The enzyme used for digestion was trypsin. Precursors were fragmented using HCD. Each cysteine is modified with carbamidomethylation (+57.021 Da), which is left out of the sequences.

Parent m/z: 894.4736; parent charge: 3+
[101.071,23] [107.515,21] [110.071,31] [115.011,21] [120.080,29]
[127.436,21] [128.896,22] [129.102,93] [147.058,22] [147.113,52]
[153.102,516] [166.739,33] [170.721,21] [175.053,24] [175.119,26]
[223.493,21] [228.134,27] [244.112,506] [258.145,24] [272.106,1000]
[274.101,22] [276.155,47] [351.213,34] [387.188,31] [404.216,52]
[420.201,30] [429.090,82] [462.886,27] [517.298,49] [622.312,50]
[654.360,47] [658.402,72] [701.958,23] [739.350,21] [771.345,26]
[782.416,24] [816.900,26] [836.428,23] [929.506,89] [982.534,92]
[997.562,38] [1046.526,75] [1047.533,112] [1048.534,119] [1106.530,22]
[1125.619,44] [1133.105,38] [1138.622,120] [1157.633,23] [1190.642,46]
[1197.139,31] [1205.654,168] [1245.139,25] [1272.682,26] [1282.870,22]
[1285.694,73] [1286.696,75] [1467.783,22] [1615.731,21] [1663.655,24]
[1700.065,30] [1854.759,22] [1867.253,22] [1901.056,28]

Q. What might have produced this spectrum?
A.
1. (+43.01)-PMPPRPPLPNQQFGVSLQHLQEK [0.99]

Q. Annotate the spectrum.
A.
ion	m/z
Q immonium	101.071
H immonium	110.071
F immonium	120.080
y1-H2O	129.102
y1	147.113
a2	244.112
y2-H2O	258.145
b2	272.106
y2	276.155
int PPR	351.213
y3-NH3	387.188
y3	404.216
y4	517.298
b5	622.312
y5	654.360
int PPRPPL	658.402
y6	782.416
b8	929.506
y8	982.534
y10	1138.622
y21-NH3(2+)	1197.139
y21(2+)	1205.654
y11	1285.694
y11 M+1	1286.696